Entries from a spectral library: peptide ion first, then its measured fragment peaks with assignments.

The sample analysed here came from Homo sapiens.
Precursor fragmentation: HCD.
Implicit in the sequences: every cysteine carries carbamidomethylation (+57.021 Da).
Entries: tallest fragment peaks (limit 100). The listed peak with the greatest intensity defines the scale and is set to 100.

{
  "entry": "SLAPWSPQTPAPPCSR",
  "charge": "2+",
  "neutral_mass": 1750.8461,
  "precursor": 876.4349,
  "peaks": [[120.0816,7],[126.0555,7],[129.1030,7],[136.0760,5],[138.0554,32],[157.1340,5,"int. LA-CO"],[168.0664,19],[169.0983,6,"int. AP"],[173.1291,17,"a2"],[175.1195,19,"y1"],[185.1292,5,"int. LA"],[185.1654,4],[186.0765,6],[197.1280,7],[201.1244,36,"b2"],[204.0874,36],[212.1034,4],[215.1400,11],[218.1500,4],[226.1203,4,"int. PQ"],[227.1035,4],[240.1334,4],[242.1500,6],[256.1447,18,"int. PW-CO"],[262.1527,4,"y2"],[268.1651,26],[272.1625,12,"b3"],[284.1406,33,"int. PW"],[286.1776,13],[295.1442,4],[296.1993,4],[314.2088,13],[325.1882,4],[327.1688,5,"int. PQT"],[335.1758,10],[353.1600,4,"int. PWS-H2O"],[366.1407,12],[367.2346,6],[371.1732,32,"int. PWS"],[409.2787,4],[413.2223,4],[427.2945,13],[448.2605,4],[495.2555,3,"int. PQTPA"],[496.2797,5],[498.2387,5,"y9-H2O²⁺"],[519.2294,5,"y4"],[523.3682,5],[540.3740,5],[541.3807,6],[546.7679,10,"y10-H2O²⁺"],[555.7713,16,"y10²⁺"],[562.3481,4],[590.2816,16,"y11-H2O²⁺"],[599.2875,11,"y11²⁺"],[614.3470,4],[616.2883,38,"y5"],[624.3148,5,"b6-H2O"],[630.3196,4],[630.8195,17],[642.3278,11,"b6"],[655.3005,4],[692.8327,4],[697.3283,12,"int. PWSPQT"],[719.3619,5],[719.8535,4],[731.8528,10,"y13-H2O²⁺"],[740.8574,64,"y13²⁺"],[766.3356,4],[767.3640,4,"y7-NH3"],[767.8833,4],[769.3604,4],[770.3655,4],[776.3699,20,"y14²⁺"],[784.3809,65,"y7"],[801.4178,5],[811.3871,20],[811.8884,28],[839.4761,5],[857.9292,4],[866.4417,12],[867.4219,6,"b8"],[885.4332,19,"y8"],[953.5982,16],[965.9951,4],[1043.4899,5],[1061.5385,6],[1110.5416,100,"y10"],[1114.5410,5],[1115.5266,4],[1116.5535,6],[1122.5150,5],[1197.5768,36,"y11"],[1198.5614,13],[1208.5941,11],[1259.6216,6],[1260.6495,24],[1261.6101,14],[1383.6268,5,"y12"],[1480.6929,10,"y13"]]
}
Probability correct: 99%

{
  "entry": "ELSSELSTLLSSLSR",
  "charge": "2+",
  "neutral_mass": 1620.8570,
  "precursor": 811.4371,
  "peaks": [[147.1127,4],[157.0604,4],[159.0917,4],[169.1329,5],[175.1190,9,"y1"],[181.0967,4],[183.1124,5,"int. LS-H2O"],[186.1233,4],[197.1279,13],[199.0717,11,"int. SE-H2O"],[199.1080,7],[199.1800,4,"int. LL-CO"],[200.1388,10],[201.1233,8,"int. LS"],[212.1030,4],[215.1388,36,"a2"],[217.0812,6,"int. SE"],[225.1230,11,"b2-H2O"],[227.1021,8],[227.1752,9,"int. LL"],[228.1333,4],[229.1177,5],[242.1492,4],[243.1334,19,"b2"],[244.1302,4],[261.1557,5],[262.1504,7,"y2"],[263.0692,5],[268.0913,4],[284.1595,4],[286.1030,12,"int. SSE-H2O"],[304.1128,9,"int. SSE"],[312.1554,14,"b3-H2O"],[326.1694,6],[330.1665,10,"b3"],[340.2589,5],[341.2175,5],[363.1655,9],[372.1768,4],[381.1755,9],[387.2038,4],[393.1416,6],[399.1874,10,"b4-H2O"],[411.1852,4],[417.1992,6,"b4"],[424.2174,4],[432.2477,4],[462.2664,10,"y4"],[486.2050,5],[492.2092,4],[506.2250,4],[510.2198,9],[528.2293,16,"b5-H2O"],[537.3004,5],[546.2395,9,"b5"],[549.2987,38,"y5"],[560.7098,7],[568.2971,7],[569.2874,4],[584.3075,4],[599.2817,7],[641.3096,7,"b6-H2O"],[659.3238,5,"b6"],[662.3823,44,"y6"],[682.3494,4],[712.3672,6],[718.3842,7],[775.4685,28,"y7"],[825.4363,4],[829.4146,5],[837.4337,5],[847.4226,4],[851.4502,4],[876.5161,38,"y8"],[909.4923,4],[924.4673,4],[927.5256,7],[928.5146,5],[931.4539,8],[936.5063,4],[939.4649,4],[945.5247,6],[954.4836,5],[963.5464,100,"y9"],[976.5439,7],[1021.5500,4],[1038.5288,4],[1044.5480,5],[1051.5537,10],[1067.5564,8],[1068.5468,5],[1076.6310,55,"y10"],[1083.5667,9],[1135.5834,27],[1150.5802,4],[1205.6726,21,"y11"],[1263.6639,5],[1292.7069,20,"y12"],[1379.7384,36,"y13"],[1394.7496,7]]
}
Probability correct: 99%

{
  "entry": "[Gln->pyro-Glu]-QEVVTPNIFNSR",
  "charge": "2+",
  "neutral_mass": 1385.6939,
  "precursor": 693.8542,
  "peaks": [[143.1178,5],[147.1125,2],[169.0964,1],[171.1128,2],[171.1488,1],[173.1283,6,"int. VT-CO"],[175.1188,5,"y1"],[183.1127,2,"int. VT-H2O"],[183.1488,1],[185.1640,2],[199.1796,8],[201.1233,17,"int. VT"],[212.1029,5,"int. PN"],[215.1388,1],[219.1486,7],[226.1182,1],[227.1741,2],[228.1336,3,"int. NI"],[229.0928,1],[241.0812,2,"b2"],[243.1326,1],[244.1297,4],[247.1463,10],[261.1551,3],[262.1544,1,"y2"],[272.1240,1],[274.1176,1],[282.1804,4,"int. VVT-H2O"],[289.1631,1],[296.1961,3],[300.1913,5,"int. VVT"],[312.1541,10,"a3"],[313.1532,2,"int. TPN"],[325.1873,5,"int. PNI"],[330.1774,1],[334.1642,1],[340.1503,20,"b3"],[341.2185,2],[360.2289,1],[374.2392,5],[376.1937,2,"y3"],[401.1487,6],[411.2238,10,"a4"],[415.7120,1,"y7-NH3²⁺"],[424.2230,18,"y7²⁺"],[429.1421,11],[429.2485,8],[439.2186,10,"b4"],[447.2555,5],[474.7478,8,"y8²⁺"],[487.3065,2],[506.7944,1],[522.2555,6,"b5-H2O"],[523.2612,19,"y4"],[540.2660,20,"b5"],[542.2288,5],[558.3579,2],[564.6559,7],[613.2688,5],[615.3572,2],[636.3445,6,"y5"],[637.3558,1],[658.4008,2],[684.8485,2,"precursor-H2O²⁺"],[685.3621,2],[702.3917,8],[705.4324,7],[733.3697,2],[745.4149,2],[750.3940,8,"y6"],[751.3845,2],[754.3577,1],[773.4263,13],[804.5016,6],[825.4885,1],[827.4579,4],[830.4166,4,"y7-NH3"],[843.5062,2],[844.4619,17],[847.4407,100,"y7"],[857.5360,2],[859.4628,6],[869.4335,2],[904.4625,7],[914.4700,1],[915.5570,1],[917.9554,2],[930.4922,9],[933.5372,2],[948.4886,35,"y8"],[957.5460,1],[970.5950,1],[1010.5617,2],[1044.6254,1],[1047.5592,7,"y9"],[1100.6086,6],[1144.5889,3],[1161.6210,8],[1187.5402,1],[1223.6326,1]]
}
Probability correct: 99%

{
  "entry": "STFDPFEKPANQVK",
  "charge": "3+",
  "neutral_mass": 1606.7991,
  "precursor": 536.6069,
  "peaks": [[116.0706,31],[120.0807,28,"F immonium"],[129.1021,16,"y1-H2O"],[130.0862,4,"y1-NH3"],[143.0813,26],[147.1125,7,"y1"],[161.0918,29,"a2"],[171.0760,4,"b2-H2O"],[185.0915,2,"int. DP-CO"],[189.0866,23,"b2"],[191.1169,1],[213.0867,2,"int. DP"],[217.0987,4],[217.1330,16,"int. PF-CO"],[221.1279,8,"int. TF-CO"],[231.1122,3,"int. TF-H2O"],[235.1074,6,"int. FD-CO"],[240.1337,10,"int. EK-H2O"],[243.1087,1,"int. NQ"],[245.1279,13,"int. PF"],[246.1806,4,"y2"],[249.1228,3,"int. TF"],[258.1444,2,"int. EK"],[259.1078,1,"int. FE-H2O"],[263.1022,7,"int. FD"],[277.1177,2,"int. FE"],[283.1389,2,"int. PAN"],[290.1487,1],[299.0613,1],[300.1657,1],[318.1440,5,"b3-H2O"],[328.6892,4,"y6²⁺"],[342.1424,2],[357.2115,1,"y3-NH3"],[360.1545,5,"int. FDP"],[364.1488,2,"int. TFD"],[374.1708,17,"int. PFE"],[374.2375,1,"y3"],[386.5472,4],[392.7371,2,"y7²⁺"],[401.2166,2],[411.1971,6,"int. PANQ"],[415.1557,1],[433.1702,4,"b4-H2O"],[439.7038,2],[448.2055,1],[451.1806,1,"b4"],[456.7312,4],[457.2396,2],[479.2283,1],[482.2719,1],[483.7561,1],[484.2589,1],[488.2818,3,"y4"],[489.1955,4,"int. DPFE"],[492.2660,2],[493.2345,1],[497.7510,1],[502.2651,8,"int. PFEK"],[506.2701,2],[507.2156,1],[510.2657,6,"int. PANQV"],[530.6036,2,"precursor-H2O³⁺"],[530.7922,7,"y9²⁺"],[530.9324,3,"precursor-NH3³⁺"],[539.2903,1],[559.3181,4,"y5"],[570.3140,2,"y10-H2O²⁺"],[570.8079,5,"y10-NH3²⁺"],[579.3182,100,"y10²⁺"],[617.2938,1],[627.8260,1,"y11-H2O²⁺"],[628.3235,2,"y11-NH3²⁺"],[636.2653,4],[636.8315,14,"y11²⁺"],[638.3600,4],[639.3503,4,"y6-NH3"],[656.3710,61,"y6"],[659.2780,1],[710.3654,19,"y12²⁺"],[760.8904,2,"y13²⁺"],[761.3925,2,"y13²⁺ M+1"],[767.4343,2,"y7-NH3"],[784.4685,15,"y7"],[788.3197,1],[895.5071,2],[896.4935,2],[912.4545,4],[913.5071,15,"y8"],[1011.5258,3],[1060.5751,6,"y9"],[1157.6285,6,"y10"]]
}
Probability correct: 99%

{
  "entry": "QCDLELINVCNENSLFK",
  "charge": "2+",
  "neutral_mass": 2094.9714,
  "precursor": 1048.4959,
  "peaks": [[146.0926,4],[147.1127,5,"y1"],[157.1328,3],[159.0914,3],[174.1507,2],[181.0614,3],[181.1395,5],[183.1497,2],[186.1231,5],[190.5513,3],[201.1236,10,"int. SL"],[202.1450,5],[209.1398,5],[210.1559,3],[216.9383,2],[228.1353,2,"int. IN"],[229.1185,2,"int. DL"],[231.0979,2],[237.1333,8],[239.1764,2],[241.0816,3],[243.1336,10,"int. LE"],[258.1099,2],[271.0830,3,"b2-H2O"],[272.0696,10,"b2-NH3"],[272.1258,2],[276.0651,4,"int. CD"],[289.0974,12,"b2"],[294.1815,11,"y2"],[296.0877,4],[296.7883,2],[315.2289,4],[325.1818,3],[332.2076,2],[356.2181,3,"int. LEL"],[358.1613,9,"int. DLE"],[363.1826,2],[386.1130,11,"b3-H2O"],[387.0970,44,"b3-NH3"],[389.1472,5,"int. CDL"],[404.1231,20,"b3"],[471.2481,4,"int. DLEL"],[472.1855,24],[488.1985,4],[494.2977,8,"y4"],[499.2000,8,"b4-H2O"],[500.1799,35,"b4-NH3"],[517.2120,9,"b4"],[518.1891,12,"int. CDLE"],[605.1917,3],[608.3389,10,"y5"],[611.2175,2],[628.2378,19,"b5-H2O"],[629.2223,30,"b5-NH3"],[646.2490,17,"b5"],[652.2667,3],[656.2516,2],[737.3795,10,"y6"],[741.3256,12,"b6-H2O"],[742.3071,5,"b6-NH3"],[759.3377,16,"b6"],[817.3618,3],[843.4561,3],[851.4250,12,"y7"],[854.4059,4,"b7-H2O"],[923.4473,3],[931.4011,3],[968.4572,3,"b8-H2O"],[972.4614,5],[994.4215,3,"y8-NH3"],[1005.5066,9],[1008.5058,4],[1011.4562,52,"y8"],[1030.4745,3],[1031.4811,9],[1039.0194,4],[1039.4954,37,"precursor-H2O²⁺"],[1043.5419,5],[1068.5059,4,"b9-NH3"],[1110.5205,24,"y9"],[1207.5494,11,"y10-NH3"],[1224.5698,100,"y10"],[1235.5547,3],[1256.6331,5],[1287.6144,5],[1314.6050,5],[1320.6177,8,"y11-NH3"],[1337.6536,60,"y11"],[1348.6309,4],[1369.7219,4],[1434.7065,3],[1450.7357,39,"y12"],[1484.7560,3],[1568.6842,4],[1579.7789,21,"y13"],[1807.8972,12,"y15"],[1829.7814,3],[2096.9548,3]]
}
Probability correct: 99%